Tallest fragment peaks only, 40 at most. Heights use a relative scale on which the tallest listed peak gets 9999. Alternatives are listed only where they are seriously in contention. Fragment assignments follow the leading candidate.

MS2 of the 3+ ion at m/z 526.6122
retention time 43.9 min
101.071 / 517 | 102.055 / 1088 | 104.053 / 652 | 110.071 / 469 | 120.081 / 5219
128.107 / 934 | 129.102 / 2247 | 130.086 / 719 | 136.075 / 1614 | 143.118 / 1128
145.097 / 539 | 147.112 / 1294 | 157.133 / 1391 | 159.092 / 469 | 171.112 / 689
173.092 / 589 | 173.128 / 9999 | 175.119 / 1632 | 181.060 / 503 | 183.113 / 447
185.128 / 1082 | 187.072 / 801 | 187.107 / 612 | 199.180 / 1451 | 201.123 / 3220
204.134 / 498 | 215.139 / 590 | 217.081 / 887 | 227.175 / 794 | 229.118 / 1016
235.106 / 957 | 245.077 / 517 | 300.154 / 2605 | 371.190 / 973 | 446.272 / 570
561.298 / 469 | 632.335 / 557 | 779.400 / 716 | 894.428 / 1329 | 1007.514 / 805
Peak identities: 120.081 immonium F, 129.102 y(1)-H2O+, 130.086 y(1)-NH3+, 147.112 y(1)+, 157.133 int(IA-CO), 173.128 a(2)+, 183.113 b(2)-H2O+, 185.128 int(IA), 187.072 int(AD), 187.107 y(2)-NH3+, 201.123 b(2)+, 204.134 y(2)+, 229.118 int(DL), 300.154 int(IAD), 371.190 int(ADLA), 446.272 y(4)+, 561.298 y(5)+, 632.335 y(6)+, 779.400 y(7)+, 894.428 y(8)+, 1007.514 y(9)+
Sequence: SIADLALDFADNKGK
Confidence in the match: 99%
Theoretical neutral mass: 1576.8097 Da; Precursor mass error: +3.2 ppm; Matched intensity: 70%; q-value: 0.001; From protein: Proteasome alpha-type subunits domain-containing protein (PCOR1329_LOCUS19289, A0ABN9RCJ1); Protein positions: 194-208; Observed mass: 1576.815 Da

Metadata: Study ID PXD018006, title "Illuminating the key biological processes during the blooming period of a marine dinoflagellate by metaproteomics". Sample: Prorocentrum donghaiense. The proteins were cleaved with trypsin. Fragment spectra were generated by HCD and measured on Q Exactive HF.